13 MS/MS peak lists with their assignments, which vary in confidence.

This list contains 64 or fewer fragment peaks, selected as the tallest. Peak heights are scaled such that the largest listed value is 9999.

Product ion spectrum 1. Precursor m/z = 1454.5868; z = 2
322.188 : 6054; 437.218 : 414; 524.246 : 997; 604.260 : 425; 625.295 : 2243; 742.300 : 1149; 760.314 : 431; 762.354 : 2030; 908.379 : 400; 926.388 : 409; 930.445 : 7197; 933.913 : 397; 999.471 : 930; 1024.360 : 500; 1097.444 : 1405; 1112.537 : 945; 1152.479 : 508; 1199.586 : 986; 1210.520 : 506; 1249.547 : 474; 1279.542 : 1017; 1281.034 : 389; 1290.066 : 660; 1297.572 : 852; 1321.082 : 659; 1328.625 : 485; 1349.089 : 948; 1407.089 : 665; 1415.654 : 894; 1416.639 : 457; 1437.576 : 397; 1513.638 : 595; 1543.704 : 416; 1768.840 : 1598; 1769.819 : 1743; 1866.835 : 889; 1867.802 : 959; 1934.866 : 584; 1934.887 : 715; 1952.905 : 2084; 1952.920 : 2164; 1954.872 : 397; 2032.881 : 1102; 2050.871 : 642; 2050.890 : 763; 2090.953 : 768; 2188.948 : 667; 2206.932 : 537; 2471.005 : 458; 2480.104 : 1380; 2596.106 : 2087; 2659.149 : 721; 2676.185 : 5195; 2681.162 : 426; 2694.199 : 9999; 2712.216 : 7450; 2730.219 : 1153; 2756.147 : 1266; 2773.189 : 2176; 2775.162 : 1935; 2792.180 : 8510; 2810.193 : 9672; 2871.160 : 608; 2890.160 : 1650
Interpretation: VDSSTNSS(ph)PSPQQSESLS(ph)PAHTSDFR
Conf.: 0.85
Not ruled out: VDSSTNS(ph)SPSPQQSESLS(ph)PAHTSDFR (0.10)
These differ only in where the modification sits.
Assignments, taking the likeliest candidate:
| m/z | ion |
|---|---|
| 322.19 | y2 |
| 437.22 | y3 |
| 524.25 | y4 |
| 604.26 | b6 |
| 625.30 | y5 |
| 760.31 | b8-H3PO4 |
| 762.35 | y6 |
| 930.45 | y8 |
| 933.91 | y16++ |
| 999.47 | y9-H3PO4 |
| 1024.36 | b10-H2O |
| 1097.44 | y9 |
| 1199.59 | y11-H3PO4 |
| 1210.52 | y10 |
| 1279.54 | y11-H2O |
| 1297.57 | y11 |
| 1328.63 | y12-H3PO4 |
| 1415.65 | y13-H3PO4 |
| 1513.64 | y13 |
| 1543.70 | y14-H3PO4 |
| 1768.84 | y16-H3PO4 |
| 1952.91 | y18-H3PO4 |
| 2032.88 | y18-H2O |
| 2050.89 | y18 |
| 2206.93 | y20-H3PO4 |
| 2596.11 | y24-H3PO4 |

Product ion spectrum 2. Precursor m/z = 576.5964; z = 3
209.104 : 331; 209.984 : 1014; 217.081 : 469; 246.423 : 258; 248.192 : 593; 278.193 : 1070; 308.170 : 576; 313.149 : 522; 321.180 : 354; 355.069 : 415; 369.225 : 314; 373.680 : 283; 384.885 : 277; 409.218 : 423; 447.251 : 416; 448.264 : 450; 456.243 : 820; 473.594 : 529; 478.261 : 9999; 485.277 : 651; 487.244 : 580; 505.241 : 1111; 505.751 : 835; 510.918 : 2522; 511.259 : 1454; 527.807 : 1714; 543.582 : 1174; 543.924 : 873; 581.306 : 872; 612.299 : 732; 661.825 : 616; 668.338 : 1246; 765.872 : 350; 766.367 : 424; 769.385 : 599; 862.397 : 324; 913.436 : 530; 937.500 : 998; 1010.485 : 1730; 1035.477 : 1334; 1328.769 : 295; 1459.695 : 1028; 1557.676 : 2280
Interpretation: VAHS(ph)DKPGSTSTASFR
Conf.: 0.99
Assignments:
| m/z | ion |
|---|---|
| 308.17 | b3 |
| 409.22 | y3 |
| 505.75 | y10++ |
| 581.31 | y5 |
| 661.83 | y13-H3PO4++ |
| 668.34 | y6 |
| 765.87 | y15-H3PO4++ |
| 766.37 | y15-H3PO4++ iso1 |
| 769.39 | y7 |
| 913.44 | y9 |
| 1010.49 | y10 |
| 1459.70 | y14-H3PO4 |
| 1557.68 | y14 |

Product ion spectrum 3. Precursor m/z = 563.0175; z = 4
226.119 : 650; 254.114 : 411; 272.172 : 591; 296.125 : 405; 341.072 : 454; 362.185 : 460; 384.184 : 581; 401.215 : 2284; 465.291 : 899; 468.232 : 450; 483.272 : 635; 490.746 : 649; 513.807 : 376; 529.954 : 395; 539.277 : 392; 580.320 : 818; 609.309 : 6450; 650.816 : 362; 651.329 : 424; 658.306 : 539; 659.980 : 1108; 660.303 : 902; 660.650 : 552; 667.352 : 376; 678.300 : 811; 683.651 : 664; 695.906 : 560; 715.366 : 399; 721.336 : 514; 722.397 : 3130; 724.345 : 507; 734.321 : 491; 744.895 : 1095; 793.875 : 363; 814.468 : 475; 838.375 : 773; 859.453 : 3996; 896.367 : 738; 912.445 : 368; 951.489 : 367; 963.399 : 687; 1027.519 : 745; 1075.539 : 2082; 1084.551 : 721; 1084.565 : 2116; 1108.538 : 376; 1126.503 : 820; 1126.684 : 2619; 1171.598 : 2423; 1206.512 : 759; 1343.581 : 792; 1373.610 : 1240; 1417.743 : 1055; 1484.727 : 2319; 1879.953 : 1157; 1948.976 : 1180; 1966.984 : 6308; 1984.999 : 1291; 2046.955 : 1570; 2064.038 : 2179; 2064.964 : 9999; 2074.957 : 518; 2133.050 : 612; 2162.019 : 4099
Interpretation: S(ph)PSGLRSPSESPQHIAHPER
Conf.: 0.65
Not ruled out: SPS(ph)GLRSPSESPQHIAHPER (0.20); SPSGLRS(ph)PSESPQHIAHPER (0.05)
These differ only in where the modification sits.
Assignments, taking the likeliest candidate:
| m/z | ion |
|---|---|
| 226.12 | int(PQ) |
| 254.11 | b3-H3PO4 |
| 384.18 | y3-NH3 |
| 401.22 | y3 |
| 490.75 | b10-H3PO4++ |
| 580.32 | b6-H3PO4 |
| 609.31 | y5 |
| 667.35 | b7-H3PO4 |
| 678.30 | b6 |
| 722.40 | y6 |
| 859.45 | y7 |
| 1084.57 | y9 |
| 1171.60 | y10 |
| 1484.73 | y13 |
| 1879.95 | y17-H2O |
| 1966.98 | y18-H2O |
| 1985.00 | y18 |
| 2064.04 | y19-H2O |

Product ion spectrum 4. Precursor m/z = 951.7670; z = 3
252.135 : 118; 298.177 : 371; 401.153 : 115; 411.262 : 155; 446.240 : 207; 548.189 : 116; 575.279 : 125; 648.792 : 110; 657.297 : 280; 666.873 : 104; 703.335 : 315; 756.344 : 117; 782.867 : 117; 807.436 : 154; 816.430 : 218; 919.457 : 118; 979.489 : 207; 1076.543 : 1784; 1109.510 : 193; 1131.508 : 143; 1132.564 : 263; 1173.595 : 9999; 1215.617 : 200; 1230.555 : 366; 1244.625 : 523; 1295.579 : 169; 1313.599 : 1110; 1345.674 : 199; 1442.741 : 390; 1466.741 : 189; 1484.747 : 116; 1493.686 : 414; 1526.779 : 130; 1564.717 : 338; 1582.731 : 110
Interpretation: SPLLS(ph)ASHSGNVT(ph)PTAPPYLQESSPR
Conf.: 0.40
Not ruled out: SPLLSAS(ph)HSGNVT(ph)PTAPPYLQESSPR (0.30); SPLLSASHS(ph)GNVT(ph)PTAPPYLQESSPR (0.25)
These differ only in where the modification sits.
Assignments, taking the likeliest candidate:
| m/z | ion |
|---|---|
| 298.18 | b3 |
| 411.26 | b4 |
| 446.24 | y4 |
| 575.28 | y5 |
| 657.30 | b13-H3PO4++ |
| 703.34 | y6 |
| 756.34 | b15-H3PO4++ |
| 816.43 | y7 |
| 919.46 | b10-H3PO4 |
| 979.49 | y8 |
| 1076.54 | y9 |
| 1131.51 | b21-NH3++ |
| 1132.56 | b12-H3PO4 |
| 1173.60 | y10 |
| 1230.56 | b12 |
| 1244.63 | y11 |
| 1313.60 | b13-H3PO4 |
| 1345.67 | y12 |
| 1442.74 | y13 |
| 1582.73 | b16-H3PO4 |

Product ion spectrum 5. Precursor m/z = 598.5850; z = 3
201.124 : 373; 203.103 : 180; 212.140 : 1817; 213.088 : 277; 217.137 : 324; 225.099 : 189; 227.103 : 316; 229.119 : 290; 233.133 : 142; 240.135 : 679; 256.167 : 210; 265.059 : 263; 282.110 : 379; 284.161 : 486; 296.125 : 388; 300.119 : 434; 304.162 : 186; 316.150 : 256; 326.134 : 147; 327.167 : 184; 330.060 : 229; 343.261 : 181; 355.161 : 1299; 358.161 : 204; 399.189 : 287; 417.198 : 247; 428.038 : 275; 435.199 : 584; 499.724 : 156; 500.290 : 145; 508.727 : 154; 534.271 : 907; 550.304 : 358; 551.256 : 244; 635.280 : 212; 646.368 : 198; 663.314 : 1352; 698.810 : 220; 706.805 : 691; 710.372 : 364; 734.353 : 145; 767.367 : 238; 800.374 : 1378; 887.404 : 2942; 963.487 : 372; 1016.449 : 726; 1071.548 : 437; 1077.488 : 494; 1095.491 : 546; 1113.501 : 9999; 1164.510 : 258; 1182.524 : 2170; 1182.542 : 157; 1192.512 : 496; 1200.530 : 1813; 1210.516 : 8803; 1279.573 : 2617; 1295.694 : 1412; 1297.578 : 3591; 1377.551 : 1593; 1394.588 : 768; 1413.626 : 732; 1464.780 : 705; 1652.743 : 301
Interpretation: TS(ph)IDPSPESHEVMER
Conf.: 0.65
Not ruled out: T(ph)SIDPSPESHEVMER (0.25); TSIDPS(ph)PESHEVMER (0.10)
These differ only in where the modification sits.
Assignments, taking the likeliest candidate:
| m/z | ion |
|---|---|
| 201.12 | int(ID-CO) |
| 213.09 | int(DP) |
| 225.10 | int(SH) |
| 227.10 | int(PE) |
| 229.12 | int(ID) |
| 282.11 | int(DPS-H2O) |
| 284.16 | b3-H3PO4 |
| 300.12 | int(DPS) |
| 304.16 | y2 |
| 399.19 | b4-H3PO4 |
| 435.20 | y3 |
| 499.72 | y8-H2O++ |
| 508.73 | y8++ |
| 534.27 | y4 |
| 635.28 | int(PSPESH) |
| 663.31 | y5 |
| 706.81 | y12++ |
| 800.37 | y6 |
| 887.40 | y7 |
| 1016.45 | y8 |
| 1095.49 | y9-H2O |
| 1113.50 | y9 |
| 1182.52 | y10-H2O |
| 1200.53 | y10 |
| 1279.57 | y11-H2O |
| 1297.58 | y11 |

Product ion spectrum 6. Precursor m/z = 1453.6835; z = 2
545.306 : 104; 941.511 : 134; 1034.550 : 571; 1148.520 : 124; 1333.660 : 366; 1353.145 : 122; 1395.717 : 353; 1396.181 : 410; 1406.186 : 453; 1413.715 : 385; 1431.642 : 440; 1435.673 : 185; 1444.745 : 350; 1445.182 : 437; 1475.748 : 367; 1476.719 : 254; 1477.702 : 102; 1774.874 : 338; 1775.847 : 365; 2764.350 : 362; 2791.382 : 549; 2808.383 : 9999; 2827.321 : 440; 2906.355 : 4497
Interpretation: MAPTPIPTRS(ph)PSDSSTASTPVAEQIER
Conf.: 0.50
Not ruled out: MAPT(ph)PIPTRSPSDSSTASTPVAEQIER (0.05)
These differ only in where the modification sits.
Assignments, taking the likeliest candidate:
| m/z | ion |
|---|---|
| 545.31 | y4 |
| 941.51 | y8 |
| 1034.55 | b10-H3PO4 |
| 1148.52 | y21++ |
| 1333.66 | b13-H3PO4 |
| 1431.64 | b13 |
| 1445.18 | prec-NH3++ |
| 1475.75 | y14 |
| 1774.87 | y17 |

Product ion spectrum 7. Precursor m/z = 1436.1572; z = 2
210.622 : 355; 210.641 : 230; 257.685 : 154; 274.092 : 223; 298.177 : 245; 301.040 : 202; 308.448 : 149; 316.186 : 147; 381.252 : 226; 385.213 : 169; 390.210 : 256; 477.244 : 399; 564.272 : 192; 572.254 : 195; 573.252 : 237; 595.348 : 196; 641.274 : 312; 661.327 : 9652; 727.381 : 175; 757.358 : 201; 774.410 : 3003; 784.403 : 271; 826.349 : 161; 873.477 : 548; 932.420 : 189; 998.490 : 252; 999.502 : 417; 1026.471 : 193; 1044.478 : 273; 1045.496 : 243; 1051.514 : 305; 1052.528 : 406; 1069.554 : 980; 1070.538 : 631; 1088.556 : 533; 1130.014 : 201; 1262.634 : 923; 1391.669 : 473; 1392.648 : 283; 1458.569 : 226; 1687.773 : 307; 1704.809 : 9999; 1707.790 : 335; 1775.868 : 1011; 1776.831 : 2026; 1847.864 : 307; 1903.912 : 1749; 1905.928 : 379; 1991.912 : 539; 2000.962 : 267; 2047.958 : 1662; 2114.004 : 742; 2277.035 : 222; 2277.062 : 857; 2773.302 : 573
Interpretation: ITTLS(ph)PMGSGAAPSEESSSQVLPSSSQR
Conf.: 0.80
Not ruled out: ITTLSPMGS(ph)GAAPSEESSSQVLPSSSQR (0.10); ITT(ph)LSPMGSGAAPSEESSSQVLPSSSQR (0.05)
These differ only in where the modification sits.
Assignments, taking the likeliest candidate:
| m/z | ion |
|---|---|
| 298.18 | b3-H2O |
| 316.19 | b3 |
| 390.21 | y3 |
| 477.24 | y4 |
| 564.27 | y5 |
| 595.35 | b6-H3PO4 |
| 661.33 | y6 |
| 774.41 | y7 |
| 873.48 | y8 |
| 998.49 | b11-H3PO4 |
| 1069.55 | b12-H3PO4 |
| 1088.56 | y10 |
| 1130.01 | y23-NH3++ |
| 1262.63 | y12 |
| 1391.67 | y13 |
| 1687.77 | y16-NH3 |
| 1704.81 | y16 |
| 1775.87 | y17 |
| 1903.91 | y19 |
| 2047.96 | y21 |

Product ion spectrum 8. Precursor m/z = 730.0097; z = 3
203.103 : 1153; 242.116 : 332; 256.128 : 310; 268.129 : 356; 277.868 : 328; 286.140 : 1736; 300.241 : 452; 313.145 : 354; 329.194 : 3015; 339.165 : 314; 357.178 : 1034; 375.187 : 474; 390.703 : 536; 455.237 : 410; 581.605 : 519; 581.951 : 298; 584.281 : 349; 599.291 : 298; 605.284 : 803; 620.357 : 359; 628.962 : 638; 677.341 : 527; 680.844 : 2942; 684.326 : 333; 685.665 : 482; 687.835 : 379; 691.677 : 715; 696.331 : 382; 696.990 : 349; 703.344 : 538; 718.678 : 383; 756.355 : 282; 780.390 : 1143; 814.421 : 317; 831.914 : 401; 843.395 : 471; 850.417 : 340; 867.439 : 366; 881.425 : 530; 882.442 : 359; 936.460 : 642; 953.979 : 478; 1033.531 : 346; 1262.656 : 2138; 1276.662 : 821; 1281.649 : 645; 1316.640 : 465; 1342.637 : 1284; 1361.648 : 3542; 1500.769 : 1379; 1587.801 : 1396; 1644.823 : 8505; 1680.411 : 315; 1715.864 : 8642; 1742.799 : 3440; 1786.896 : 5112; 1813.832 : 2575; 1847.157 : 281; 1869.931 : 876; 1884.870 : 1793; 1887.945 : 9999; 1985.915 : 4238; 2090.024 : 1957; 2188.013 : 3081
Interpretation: TTTAAGSSHSRPGVPVEGS(ph)PGR
Conf.: 0.99
Assignments:
| m/z | ion |
|---|---|
| 203.10 | b2 |
| 286.14 | b3-H2O |
| 329.19 | y3 |
| 357.18 | b4-H2O |
| 375.19 | b4 |
| 390.70 | y8-H3PO4++ |
| 455.24 | y5-H3PO4 |
| 584.28 | y6-H3PO4 |
| 628.96 | y19+++ |
| 687.84 | y13++ |
| 696.33 | y21+++ |
| 756.36 | y14++ |
| 780.39 | y8-H3PO4 |
| 843.40 | y16++ |
| 881.43 | b19-H3PO4++ |
| 1033.53 | y11-H3PO4 |
| 1276.66 | y13-H3PO4 |
| 1500.77 | y15-H3PO4 |
| 1587.80 | y16-H3PO4 |
| 1644.82 | y17-H3PO4 |
| 1715.86 | y18-H3PO4 |
| 1742.80 | y17 |
| 1786.90 | y19-H3PO4 |
| 1813.83 | y18 |
| 1884.87 | y19 |
| 1887.95 | y20-H3PO4 |
| 1985.92 | y20 |
| 2188.01 | prec |

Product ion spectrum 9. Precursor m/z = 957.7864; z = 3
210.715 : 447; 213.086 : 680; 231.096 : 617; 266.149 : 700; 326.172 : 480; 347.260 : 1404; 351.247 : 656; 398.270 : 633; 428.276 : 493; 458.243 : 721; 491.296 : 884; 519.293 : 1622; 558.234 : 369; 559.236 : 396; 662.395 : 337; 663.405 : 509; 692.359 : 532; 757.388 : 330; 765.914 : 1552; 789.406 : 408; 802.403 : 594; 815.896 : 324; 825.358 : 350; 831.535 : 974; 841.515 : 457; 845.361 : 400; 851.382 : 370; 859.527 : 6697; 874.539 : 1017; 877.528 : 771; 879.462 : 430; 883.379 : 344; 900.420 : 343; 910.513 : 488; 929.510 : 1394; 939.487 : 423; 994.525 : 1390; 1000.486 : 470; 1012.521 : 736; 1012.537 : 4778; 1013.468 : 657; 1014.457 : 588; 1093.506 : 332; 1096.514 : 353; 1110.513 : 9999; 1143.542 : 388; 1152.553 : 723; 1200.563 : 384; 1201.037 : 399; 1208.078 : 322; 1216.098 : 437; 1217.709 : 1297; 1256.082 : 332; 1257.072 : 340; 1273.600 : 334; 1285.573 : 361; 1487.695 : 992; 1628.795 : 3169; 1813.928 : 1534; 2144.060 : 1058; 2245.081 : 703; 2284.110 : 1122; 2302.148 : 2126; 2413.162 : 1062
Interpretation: ETIQGTGSWGPEPPGPGIPPAYSS(ph)PRR
Conf.: 0.75
Not ruled out: ETIQGTGSWGPEPPGPGIPPAYS(ph)SPRR (0.15)
These differ only in where the modification sits.
Assignments, taking the likeliest candidate:
| m/z | ion |
|---|---|
| 213.09 | b2-H2O |
| 231.10 | b2 |
| 266.15 | int(PPA) |
| 326.17 | b3-H2O |
| 428.28 | y3 |
| 458.24 | y8-H3PO4++ |
| 519.29 | int(PPGPGI) |
| 765.91 | y15-H3PO4++ |
| 845.36 | y6 |
| 1012.54 | y9-H3PO4 |
| 1013.47 | y8 |
| 1096.51 | b11-H2O |
| 1110.51 | y9 |
| 1200.56 | y23++ |
| 1256.08 | y24-NH3++ |
| 1628.80 | y15 |
| 1813.93 | y18-H3PO4 |
| 2144.06 | y21-H3PO4 |
| 2245.08 | y22-H3PO4 |
| 2302.15 | y23-H3PO4 |

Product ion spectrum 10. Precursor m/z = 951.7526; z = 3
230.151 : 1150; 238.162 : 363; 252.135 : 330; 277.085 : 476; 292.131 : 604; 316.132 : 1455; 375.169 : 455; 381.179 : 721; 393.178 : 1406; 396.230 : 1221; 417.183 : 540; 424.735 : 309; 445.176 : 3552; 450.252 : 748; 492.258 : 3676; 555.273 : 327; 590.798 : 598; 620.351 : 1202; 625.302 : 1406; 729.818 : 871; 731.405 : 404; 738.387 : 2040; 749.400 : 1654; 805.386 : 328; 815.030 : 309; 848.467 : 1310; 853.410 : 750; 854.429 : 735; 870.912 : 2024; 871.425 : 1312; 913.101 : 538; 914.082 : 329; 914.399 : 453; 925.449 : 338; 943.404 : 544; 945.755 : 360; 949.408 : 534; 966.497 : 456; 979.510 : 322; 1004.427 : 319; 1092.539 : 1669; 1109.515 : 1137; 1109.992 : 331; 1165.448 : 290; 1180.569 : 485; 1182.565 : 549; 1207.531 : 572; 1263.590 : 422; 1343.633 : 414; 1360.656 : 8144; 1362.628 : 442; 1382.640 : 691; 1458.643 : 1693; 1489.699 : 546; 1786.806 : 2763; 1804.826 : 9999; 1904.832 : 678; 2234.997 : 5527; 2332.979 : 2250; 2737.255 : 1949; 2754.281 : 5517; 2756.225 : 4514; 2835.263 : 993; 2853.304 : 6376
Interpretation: SGFTKPIQS(ph)ENSDSDSNMVEKPYGR
Conf.: 0.90
Not ruled out: SGFTKPIQSENS(ph)DSDSNMVEKPYGR (0.10)
These differ only in where the modification sits.
Assignments, taking the likeliest candidate:
| m/z | ion |
|---|---|
| 252.14 | b5-H2O++ |
| 292.13 | b3 |
| 375.17 | b4-H2O |
| 393.18 | b4 |
| 424.74 | y7++ |
| 492.26 | y4 |
| 590.80 | y10++ |
| 620.35 | y5 |
| 731.41 | b7 |
| 749.40 | y6 |
| 848.47 | y7 |
| 914.40 | y16++ |
| 945.76 | prec-H2O+++ |
| 979.51 | y8 |
| 1180.57 | y10 |
| 1382.64 | y12 |
| 2235.00 | y20-H3PO4 |
| 2332.98 | y20 |

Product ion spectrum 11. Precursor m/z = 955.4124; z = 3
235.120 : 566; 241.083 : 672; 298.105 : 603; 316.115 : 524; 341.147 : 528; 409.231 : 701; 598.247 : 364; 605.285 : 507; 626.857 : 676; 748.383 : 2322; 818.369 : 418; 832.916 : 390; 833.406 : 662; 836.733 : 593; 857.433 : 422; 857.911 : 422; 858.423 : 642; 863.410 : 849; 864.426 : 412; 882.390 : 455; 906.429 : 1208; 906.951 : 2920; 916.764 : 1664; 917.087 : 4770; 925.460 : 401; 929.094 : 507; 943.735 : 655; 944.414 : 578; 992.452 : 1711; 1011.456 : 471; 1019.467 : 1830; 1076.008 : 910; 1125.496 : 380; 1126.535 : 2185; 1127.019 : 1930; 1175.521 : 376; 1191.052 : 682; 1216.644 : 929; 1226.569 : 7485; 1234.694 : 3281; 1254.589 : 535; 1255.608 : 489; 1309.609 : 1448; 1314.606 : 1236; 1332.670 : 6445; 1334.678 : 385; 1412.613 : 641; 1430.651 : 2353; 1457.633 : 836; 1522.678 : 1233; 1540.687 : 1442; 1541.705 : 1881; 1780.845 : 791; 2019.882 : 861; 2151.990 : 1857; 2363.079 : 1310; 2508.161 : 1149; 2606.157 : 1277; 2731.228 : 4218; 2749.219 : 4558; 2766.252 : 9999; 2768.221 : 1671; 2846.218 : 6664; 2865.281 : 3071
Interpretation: EEGAQTLEEDRAQT(ph)PHEDGGPQPHR
Conf.: 0.99
Assignments:
| m/z | ion |
|---|---|
| 241.08 | b2-H2O |
| 298.11 | b3-H2O |
| 316.12 | b3 |
| 409.23 | y3 |
| 598.25 | b6-H2O |
| 605.29 | y11-NH3++ |
| 748.38 | y7 |
| 832.92 | y15-H3PO4++ |
| 863.41 | y8 |
| 992.45 | y9 |
| 1019.47 | y18-H3PO4++ |
| 1076.01 | y19-H3PO4++ |
| 1126.54 | y20-H3PO4++ |
| 1175.52 | y20++ |
| 1226.57 | y11 |
| 1254.59 | y23-H3PO4++ |
| 1309.61 | y12-H3PO4 |
| 1457.63 | b13 |
| 1540.69 | b14-H3PO4 |
| 2508.16 | y23-H3PO4 |
| 2606.16 | y23 |

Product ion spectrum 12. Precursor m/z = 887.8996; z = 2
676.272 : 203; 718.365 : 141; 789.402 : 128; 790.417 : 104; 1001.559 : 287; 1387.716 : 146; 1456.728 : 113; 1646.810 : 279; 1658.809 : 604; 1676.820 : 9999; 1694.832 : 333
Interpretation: YGS(ph)RDDLVAGPGFGGAR
Conf.: 0.90
Assignments:
| m/z | ion |
|---|---|
| 676.27 | b6-H3PO4 |
| 718.37 | y8 |
| 789.40 | y9 |
| 1001.56 | y11 |
| 1387.72 | y14 |
| 1456.73 | y15-H3PO4 |

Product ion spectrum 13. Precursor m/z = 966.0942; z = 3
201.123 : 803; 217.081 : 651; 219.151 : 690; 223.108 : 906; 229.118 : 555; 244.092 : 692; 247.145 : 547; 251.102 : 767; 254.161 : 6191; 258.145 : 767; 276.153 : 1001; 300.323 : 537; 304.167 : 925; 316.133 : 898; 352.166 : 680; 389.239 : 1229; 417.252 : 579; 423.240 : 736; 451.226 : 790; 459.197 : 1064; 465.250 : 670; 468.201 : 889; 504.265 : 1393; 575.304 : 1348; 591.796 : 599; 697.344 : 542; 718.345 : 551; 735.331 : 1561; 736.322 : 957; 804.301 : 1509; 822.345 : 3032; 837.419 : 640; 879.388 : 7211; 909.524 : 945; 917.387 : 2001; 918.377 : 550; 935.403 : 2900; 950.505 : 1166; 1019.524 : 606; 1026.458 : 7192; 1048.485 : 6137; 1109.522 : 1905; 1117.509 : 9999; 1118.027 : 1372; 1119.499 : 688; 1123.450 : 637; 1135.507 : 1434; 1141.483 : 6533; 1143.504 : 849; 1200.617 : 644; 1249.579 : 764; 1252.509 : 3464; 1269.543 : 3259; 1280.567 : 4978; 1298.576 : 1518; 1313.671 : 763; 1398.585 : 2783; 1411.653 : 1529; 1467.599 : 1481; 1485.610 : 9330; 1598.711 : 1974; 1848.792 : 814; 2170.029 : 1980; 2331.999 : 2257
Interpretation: RPS(ph)EGQSLISYLSEQDFGSC(cam)ADLEK
Conf.: 0.95
Assignments:
| m/z | ion |
|---|---|
| 201.12 | int(SL) |
| 217.08 | int(SE) |
| 223.11 | int(SY-CO) |
| 229.12 | int(DL) |
| 244.09 | int(QD) |
| 251.10 | int(SY) |
| 254.16 | b2 |
| 258.15 | y2-H2O |
| 276.15 | y2 |
| 389.24 | y3 |
| 459.20 | b8-H2O++ |
| 468.20 | b8++ |
| 504.27 | y4 |
| 575.30 | y5 |
| 735.33 | y6 |
| 804.30 | b7-H2O |
| 837.42 | b8-H3PO4 |
| 879.39 | y8 |
| 917.39 | b8-H2O |
| 918.38 | b8-NH3 |
| 935.40 | b8 |
| 950.51 | b9-H3PO4 |
| 1026.46 | y9 |
| 1048.49 | b9 |
| 1117.51 | b10-H2O |
| 1135.51 | b10 |
| 1141.48 | y10 |
| 1200.62 | b11-H3PO4 |
| 1252.51 | y11-NH3 |
| 1269.54 | y11 |
| 1280.57 | b11-H2O |
| 1298.58 | b11 |
| 1313.67 | b12-H3PO4 |
| 1398.59 | y12 |
| 1411.65 | b12 |
| 1467.60 | y13-H2O |
| 1485.61 | y13 |
| 1598.71 | y14 |
| 1848.79 | y16 |

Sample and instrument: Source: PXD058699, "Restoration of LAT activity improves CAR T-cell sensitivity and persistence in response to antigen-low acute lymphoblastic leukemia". Organism(s): Homo sapiens. Proteins were cut into peptides with trypsin. Recorded on Q Exactive HF-X. Charge deconvolution was applied to those fragments whose charge was readable.